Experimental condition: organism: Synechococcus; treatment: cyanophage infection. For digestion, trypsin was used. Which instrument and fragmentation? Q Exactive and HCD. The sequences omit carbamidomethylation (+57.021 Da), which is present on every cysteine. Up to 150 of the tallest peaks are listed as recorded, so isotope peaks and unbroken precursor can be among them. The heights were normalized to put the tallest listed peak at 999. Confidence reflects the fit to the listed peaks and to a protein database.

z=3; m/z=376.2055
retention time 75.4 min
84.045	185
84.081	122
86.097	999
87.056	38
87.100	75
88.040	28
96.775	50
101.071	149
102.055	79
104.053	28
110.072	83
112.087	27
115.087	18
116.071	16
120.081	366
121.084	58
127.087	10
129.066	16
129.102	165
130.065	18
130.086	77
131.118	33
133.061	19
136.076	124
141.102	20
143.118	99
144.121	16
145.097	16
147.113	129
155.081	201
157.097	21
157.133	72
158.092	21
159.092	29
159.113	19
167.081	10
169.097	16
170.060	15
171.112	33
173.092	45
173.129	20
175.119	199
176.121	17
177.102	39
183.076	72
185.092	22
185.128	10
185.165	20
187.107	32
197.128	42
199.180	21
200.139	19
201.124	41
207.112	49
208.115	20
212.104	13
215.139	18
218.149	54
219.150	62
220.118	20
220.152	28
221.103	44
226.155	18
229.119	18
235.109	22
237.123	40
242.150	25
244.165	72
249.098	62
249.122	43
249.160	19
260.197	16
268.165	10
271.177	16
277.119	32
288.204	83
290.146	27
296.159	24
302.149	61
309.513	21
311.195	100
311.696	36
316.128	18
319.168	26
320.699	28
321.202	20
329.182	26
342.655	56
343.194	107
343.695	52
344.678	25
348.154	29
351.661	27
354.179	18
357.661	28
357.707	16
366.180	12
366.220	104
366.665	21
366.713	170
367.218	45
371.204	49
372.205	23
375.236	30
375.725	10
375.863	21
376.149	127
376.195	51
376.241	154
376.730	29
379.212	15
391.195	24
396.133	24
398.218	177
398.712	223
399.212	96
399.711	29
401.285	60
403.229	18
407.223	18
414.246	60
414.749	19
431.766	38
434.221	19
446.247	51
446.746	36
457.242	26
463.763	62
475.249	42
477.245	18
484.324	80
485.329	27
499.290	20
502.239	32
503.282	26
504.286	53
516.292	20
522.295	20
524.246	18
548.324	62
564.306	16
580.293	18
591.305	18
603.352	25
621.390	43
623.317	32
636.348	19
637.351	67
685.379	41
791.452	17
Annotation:
| m/z | ion |
|---|---|
| 84.045 | Imm-E-H2O |
| 86.097 | Imm-L/I |
| 87.100 | Imm-L/I iso1 |
| 101.071 | Imm-Q |
| 102.055 | a1 |
| 104.053 | Imm-M |
| 110.072 | Imm-H |
| 112.087 | Imm-R-NH3 |
| 158.092 | y1-NH3 |
| 173.092 | a2 |
| 175.119 | y1 |
| 176.121 | y1 iso1 |
| 183.076 | b2-H2O |
| 271.177 | y2-NH3 |
| 288.204 | y2 |
| 290.146 | b5 2+ |
| 296.159 | b3-H2O |
| 309.513 | y7 3+ |
| 311.195 | y5-CH4SO 2+ |
| 311.696 | y5-CH4SO 2+ iso1 |
| 343.194 | y5 2+ |
| 343.695 | y5 2+ iso1 |
| 398.712 | y6-NH3 2+ |
| 399.212 | y6-NH3 2+ iso1 |
| 399.711 | y6-NH3 2+ iso2 |
| 401.285 | y3 |
| 407.223 | y6 2+ |
| 431.766 | y7-CH4SO 2+ |
| 463.763 | y7 2+ |
| 484.324 | y4-CH4SO |
| 485.329 | y4-CH4SO iso1 |
| 499.290 | y8 2+ |
| 548.324 | y4 |
| 685.379 | y5 |
Hits: {"EALQHM(+15.99)IIR": "firm, 99%"}
PTMs: oxidation on M6 | Matched intensity: 39% | Backbone bonds with an ion: 8 of 8